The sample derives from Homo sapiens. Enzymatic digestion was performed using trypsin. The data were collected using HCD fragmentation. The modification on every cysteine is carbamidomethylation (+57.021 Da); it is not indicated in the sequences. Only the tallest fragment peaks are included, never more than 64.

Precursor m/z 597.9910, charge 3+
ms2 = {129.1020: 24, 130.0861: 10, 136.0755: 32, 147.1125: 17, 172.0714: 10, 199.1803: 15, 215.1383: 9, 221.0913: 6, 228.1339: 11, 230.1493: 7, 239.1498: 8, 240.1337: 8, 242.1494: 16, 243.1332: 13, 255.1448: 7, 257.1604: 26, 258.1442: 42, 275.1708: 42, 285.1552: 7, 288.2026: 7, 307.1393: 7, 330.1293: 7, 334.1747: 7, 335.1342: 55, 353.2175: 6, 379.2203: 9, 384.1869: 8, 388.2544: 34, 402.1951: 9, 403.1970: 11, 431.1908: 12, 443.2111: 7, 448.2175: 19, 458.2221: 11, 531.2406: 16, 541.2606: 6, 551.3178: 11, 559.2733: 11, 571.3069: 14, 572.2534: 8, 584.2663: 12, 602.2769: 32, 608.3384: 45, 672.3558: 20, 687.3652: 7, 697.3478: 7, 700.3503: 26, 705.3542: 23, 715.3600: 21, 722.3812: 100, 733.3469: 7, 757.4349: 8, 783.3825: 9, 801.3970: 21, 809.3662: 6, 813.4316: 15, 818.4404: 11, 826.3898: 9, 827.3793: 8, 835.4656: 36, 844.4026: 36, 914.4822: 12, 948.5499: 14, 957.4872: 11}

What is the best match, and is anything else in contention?
(+43.01)-TKEEALELINGYIQK [firm, 99%]

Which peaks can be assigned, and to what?
129.10 -> y1-H2O | 130.09 -> y1-NH3 | 136.08 -> imm(Y) | 147.11 -> y1 | 172.07 -> internal NG | 215.14 -> internal LE-CO | 221.09 -> internal GY | 228.13 -> internal IN | 242.15 -> internal IQ | 243.13 -> internal LE | 255.14 -> b2-H2O | 257.16 -> y2-H2O | 258.14 -> y2-NH3 | 275.17 -> y2 | 285.16 -> internal ING | 330.13 -> internal EEA | 334.17 -> internal GYI | 335.13 -> internal NGY | 384.19 -> b3-H2O | 388.25 -> y3 | 402.20 -> b3 | 443.21 -> internal EEAL | 448.22 -> internal INGY | 458.22 -> internal KEEA | 531.24 -> b4 | 551.32 -> y4 | 584.27 -> b5-H2O | 602.28 -> b5 | 608.34 -> y5 | 687.37 -> y12-NH3(2+) | 697.35 -> b6-H2O | 705.35 -> y6-NH3 | 715.36 -> b6 | 722.38 -> y6 | 818.44 -> y7-NH3 | 826.39 -> b7-H2O | 827.38 -> b7-NH3 | 835.47 -> y7 | 844.40 -> b7 | 948.55 -> y8 | 957.49 -> b8

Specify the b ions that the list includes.
b3, b4, b5, b6, b7 and b8.

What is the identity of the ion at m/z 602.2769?
The identity of the m/z 602.2769 peak is b5: the first 5 residues (TKEEA), charge 1+.